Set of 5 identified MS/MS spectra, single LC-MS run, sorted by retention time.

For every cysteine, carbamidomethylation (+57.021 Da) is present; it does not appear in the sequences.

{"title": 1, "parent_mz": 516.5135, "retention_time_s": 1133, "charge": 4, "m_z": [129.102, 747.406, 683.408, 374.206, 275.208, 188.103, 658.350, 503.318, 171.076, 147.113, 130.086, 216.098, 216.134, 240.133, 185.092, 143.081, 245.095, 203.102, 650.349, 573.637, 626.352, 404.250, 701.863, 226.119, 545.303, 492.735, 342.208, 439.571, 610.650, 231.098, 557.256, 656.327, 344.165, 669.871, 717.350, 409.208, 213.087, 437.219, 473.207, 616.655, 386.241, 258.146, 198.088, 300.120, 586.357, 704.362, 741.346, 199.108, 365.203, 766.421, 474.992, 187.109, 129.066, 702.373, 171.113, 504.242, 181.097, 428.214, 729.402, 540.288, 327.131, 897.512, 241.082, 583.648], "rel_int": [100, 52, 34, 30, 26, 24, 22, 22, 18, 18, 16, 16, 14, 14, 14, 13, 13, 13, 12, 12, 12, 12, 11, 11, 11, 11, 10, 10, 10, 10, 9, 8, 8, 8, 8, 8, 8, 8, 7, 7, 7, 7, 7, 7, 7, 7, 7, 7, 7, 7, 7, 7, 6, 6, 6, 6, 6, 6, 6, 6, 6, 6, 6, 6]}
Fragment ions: 147.113 y1, 275.208 y2, 404.250 y3, 503.318 y4, 650.349 y5, 747.406 y6, 374.206 y6++, 545.303 y9++, 658.350 y11++, 701.863 y12++, 573.637 y15+++, 616.655 y16+++, 216.098 b2, 129.102 y1-H2O, 130.086 y1-NH3, 386.241 y3-H2O, 586.357 y5-CH4SO, 683.408 y6-CH4SO, 729.402 y6-H2O, 342.208 y6-CH4SO++, 365.203 y6-H2O++, 626.352 y11-CH4SO++, 669.871 y12-CH4SO++, 198.088 b2-H2O, 327.131 b3-H2O, 188.103 a2, 344.165 int VPM(+15.99), 473.207 int PM(+15.99)VE
Putative peptide: NTETSKSPEKDVPM(+15.99)VEKK
Conf.: 0.99

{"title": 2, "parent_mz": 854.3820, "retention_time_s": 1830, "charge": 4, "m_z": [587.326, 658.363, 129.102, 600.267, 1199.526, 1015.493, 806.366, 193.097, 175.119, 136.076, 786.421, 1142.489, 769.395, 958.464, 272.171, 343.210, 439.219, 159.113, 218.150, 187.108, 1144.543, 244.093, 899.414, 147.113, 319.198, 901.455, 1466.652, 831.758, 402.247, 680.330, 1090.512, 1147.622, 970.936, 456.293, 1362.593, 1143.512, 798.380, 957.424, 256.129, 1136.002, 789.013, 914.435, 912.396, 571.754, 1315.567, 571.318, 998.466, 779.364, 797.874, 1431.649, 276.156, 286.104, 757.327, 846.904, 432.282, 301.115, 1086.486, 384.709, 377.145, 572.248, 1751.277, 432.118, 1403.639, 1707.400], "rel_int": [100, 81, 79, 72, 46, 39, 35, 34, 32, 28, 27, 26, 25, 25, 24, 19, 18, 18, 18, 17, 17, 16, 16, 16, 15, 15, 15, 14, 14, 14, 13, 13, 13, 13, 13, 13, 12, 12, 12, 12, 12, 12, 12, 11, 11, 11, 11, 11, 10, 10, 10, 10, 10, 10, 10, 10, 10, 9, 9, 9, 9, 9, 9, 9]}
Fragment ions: 175.119 y1, 402.247 y3, 587.326 y5, 658.363 y6, 786.421 y7, 901.455 y8, 958.464 y9, 1015.493 y10, 1144.543 y11, 187.108 b2, 680.330 b6, 970.936 b16++, 757.327 b19+++, 769.395 y7-NH3, 998.466 y10-NH3, 256.129 b3-H2O, 159.113 a2, 244.093 int EGG, 301.115 int GDQ, 136.076 imm(Y)
Putative peptide: VSSYKDWEESKDDQKDAEEEGGDQAGQNIR isolated at M+1
Conf.: 0.90

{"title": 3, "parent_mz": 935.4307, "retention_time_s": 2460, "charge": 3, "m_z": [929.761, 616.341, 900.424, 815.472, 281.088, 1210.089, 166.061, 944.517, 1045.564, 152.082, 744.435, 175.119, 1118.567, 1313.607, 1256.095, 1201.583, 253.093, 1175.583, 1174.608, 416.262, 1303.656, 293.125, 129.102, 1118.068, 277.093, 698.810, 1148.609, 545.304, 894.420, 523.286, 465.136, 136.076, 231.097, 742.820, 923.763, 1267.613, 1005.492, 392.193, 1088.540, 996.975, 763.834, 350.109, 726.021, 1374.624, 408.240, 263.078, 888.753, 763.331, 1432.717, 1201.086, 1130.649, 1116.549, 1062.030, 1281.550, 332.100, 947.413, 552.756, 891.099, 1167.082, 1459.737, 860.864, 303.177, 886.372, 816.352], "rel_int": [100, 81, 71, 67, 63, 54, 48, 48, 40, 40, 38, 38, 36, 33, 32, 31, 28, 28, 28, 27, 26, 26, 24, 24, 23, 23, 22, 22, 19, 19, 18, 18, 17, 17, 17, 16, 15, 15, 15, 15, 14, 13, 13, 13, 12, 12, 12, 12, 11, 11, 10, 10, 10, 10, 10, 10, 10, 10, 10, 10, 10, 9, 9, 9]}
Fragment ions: 175.119 y1, 303.177 y2, 416.262 y3, 545.304 y4, 616.341 y5, 744.435 y6, 815.472 y7, 408.240 y7++, 944.517 y8, 1045.564 y9, 523.286 y9++, 1174.608 y10, 1303.656 y11, 1118.068 y18++, 1175.583 y19++, 277.093 b2-H2O, 152.082 a1, 929.761 p-NH3+++, 231.097 int ET, 136.076 imm(Y), 1118.567 y18++ isotope
Putative peptide: (+42.01)-HDCDLLREQYEEETEAKAELQR
Conf.: 0.99

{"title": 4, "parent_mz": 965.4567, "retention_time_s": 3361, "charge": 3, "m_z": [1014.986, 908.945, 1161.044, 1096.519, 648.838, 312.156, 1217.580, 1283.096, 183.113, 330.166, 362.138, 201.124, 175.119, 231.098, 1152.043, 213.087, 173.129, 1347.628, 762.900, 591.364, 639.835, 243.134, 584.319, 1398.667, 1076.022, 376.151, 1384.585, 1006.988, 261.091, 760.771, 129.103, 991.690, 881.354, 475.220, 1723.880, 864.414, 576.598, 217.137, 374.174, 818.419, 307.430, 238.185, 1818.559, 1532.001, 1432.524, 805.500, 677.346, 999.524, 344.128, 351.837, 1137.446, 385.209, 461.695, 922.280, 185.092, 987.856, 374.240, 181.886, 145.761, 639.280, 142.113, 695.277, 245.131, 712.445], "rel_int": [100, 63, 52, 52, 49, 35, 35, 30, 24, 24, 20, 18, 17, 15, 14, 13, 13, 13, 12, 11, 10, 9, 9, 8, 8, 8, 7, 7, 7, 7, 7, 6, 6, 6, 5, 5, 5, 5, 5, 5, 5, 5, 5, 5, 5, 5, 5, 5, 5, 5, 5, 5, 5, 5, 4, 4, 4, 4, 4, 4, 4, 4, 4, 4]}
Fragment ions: 175.119 y1, 591.364 y5, 584.319 y9++, 648.838 y10++, 762.900 y12++, 908.945 y14++, 1014.986 y16++, 1096.519 y17++, 1161.044 y18++, 1217.580 y19++, 1283.096 y20++, 1347.628 y21++, 201.124 b2, 330.166 b3, 639.835 y10-H2O++, 818.419 y13-H2O++, 1152.043 y18-H2O++, 183.113 b2-H2O, 312.156 b3-H2O, 173.129 a2, 185.092 int PD-CO, 213.087 int PD, 217.137 int ML-CO, 231.098 int TE, 243.134 int LE, 245.131 int ML, 261.091 int EM, 344.128 int TEM-H2O, 362.138 int TEM, 374.174 int EML, 376.151 int YPD, 475.220 int TEML
Putative peptide: VTEMLEYPDYELDERYQEGIFVR
Conf.: 0.99

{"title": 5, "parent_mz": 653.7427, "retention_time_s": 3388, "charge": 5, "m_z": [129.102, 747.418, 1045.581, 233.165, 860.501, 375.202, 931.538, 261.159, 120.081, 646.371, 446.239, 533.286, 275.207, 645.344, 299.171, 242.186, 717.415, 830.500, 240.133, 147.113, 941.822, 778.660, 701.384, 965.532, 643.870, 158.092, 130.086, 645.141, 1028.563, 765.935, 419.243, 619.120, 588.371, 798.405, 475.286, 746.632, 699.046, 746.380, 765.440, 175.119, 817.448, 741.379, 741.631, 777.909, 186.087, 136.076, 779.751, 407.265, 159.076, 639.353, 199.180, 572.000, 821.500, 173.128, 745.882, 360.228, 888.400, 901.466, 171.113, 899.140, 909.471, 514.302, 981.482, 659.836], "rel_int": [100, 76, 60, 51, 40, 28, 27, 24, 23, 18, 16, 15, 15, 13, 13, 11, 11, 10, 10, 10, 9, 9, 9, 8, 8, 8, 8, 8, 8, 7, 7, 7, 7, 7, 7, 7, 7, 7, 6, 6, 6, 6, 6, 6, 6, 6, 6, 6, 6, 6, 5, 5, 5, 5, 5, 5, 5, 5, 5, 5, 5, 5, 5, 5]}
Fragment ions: 147.113 y1, 275.207 y2, 475.286 y4, 588.371 y5, 717.415 y6, 830.500 y7, 643.870 y11++, 701.384 y12++, 765.440 y13++, 572.000 y15+++, 965.532 y17++, 130.086 y1-NH3, 981.482 b17-NH3++, 129.102 a1, 136.076 imm(Y), 765.935 y13++ isotope
Putative peptide: (+43.01)-LKGTEDELDKYSEALKDAQEKLELAEKK
Conf.: 0.90

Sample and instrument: The sample comes from Homo sapiens. Recorded for this sample: clinical group: histologically normal; time: fetal; material: heart; extract: basic reversed-phase peptide fractionation; method: basic reversed-phase fractionation, LTQ Orbitrap Elite; fraction: 01. Cleavage enzyme: trypsin. MS/MS fragmentation: HCD.